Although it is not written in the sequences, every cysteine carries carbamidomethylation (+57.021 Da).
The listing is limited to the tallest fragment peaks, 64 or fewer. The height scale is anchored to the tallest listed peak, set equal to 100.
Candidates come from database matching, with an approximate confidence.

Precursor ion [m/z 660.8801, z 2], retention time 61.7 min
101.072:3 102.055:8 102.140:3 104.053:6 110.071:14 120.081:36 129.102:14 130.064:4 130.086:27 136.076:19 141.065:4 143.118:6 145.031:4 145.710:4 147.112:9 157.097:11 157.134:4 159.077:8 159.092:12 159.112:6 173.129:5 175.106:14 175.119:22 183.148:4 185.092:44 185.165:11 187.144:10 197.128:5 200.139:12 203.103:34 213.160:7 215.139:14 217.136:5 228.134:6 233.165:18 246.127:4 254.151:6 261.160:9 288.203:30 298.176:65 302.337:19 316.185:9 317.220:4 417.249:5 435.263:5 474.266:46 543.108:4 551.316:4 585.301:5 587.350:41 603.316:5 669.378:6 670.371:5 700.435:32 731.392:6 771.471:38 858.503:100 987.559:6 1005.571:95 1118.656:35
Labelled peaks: 858.50 is y8, 1005.57 is y9, 298.18 is b3-H2O, 474.27 is y4, 185.09 is b2-H2O, 587.35 is y5, 771.47 is y7, 120.08 is imm. F, 1118.66 is y10, 203.10 is b2, 700.44 is y6, 288.20 is y2, 175.12 is y1, 233.17 is int LF-CO, 175.11 is a2, 215.14 is int TL, 187.14 is int TL-CO, 261.16 is int LF, 316.19 is b3, 159.08 is int SA, 102.06 is imm. E, 987.56 is y9-H2O, 417.25 is y3, 603.32 is b6-H2O, 197.13 is int TL-H2O, 141.07 is int SA-H2O, 551.32 is y10-NH3^2
Rank 1: TTLFSALLGELR - 0.99
Molecular formula: C60H101N15O18
Share of listed intensity explained: 74%
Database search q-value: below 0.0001
Protein's organism: Giardia duodenalis
Neutral mass: 1319.746 Da

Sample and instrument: organism=Giardia duodenalis assemblage B. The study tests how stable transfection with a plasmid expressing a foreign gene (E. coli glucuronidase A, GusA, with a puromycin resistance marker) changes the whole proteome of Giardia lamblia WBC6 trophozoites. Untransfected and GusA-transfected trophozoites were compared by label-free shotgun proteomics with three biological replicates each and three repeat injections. Recorded for this sample: strain: WBC6; material: trophozoites; genotype: wild type (untransfected); medium: modified TYI-S-33. Digestion protease: trypsin. Fragmentation was carried out by HCD, with Q Exactive HF as the instrument.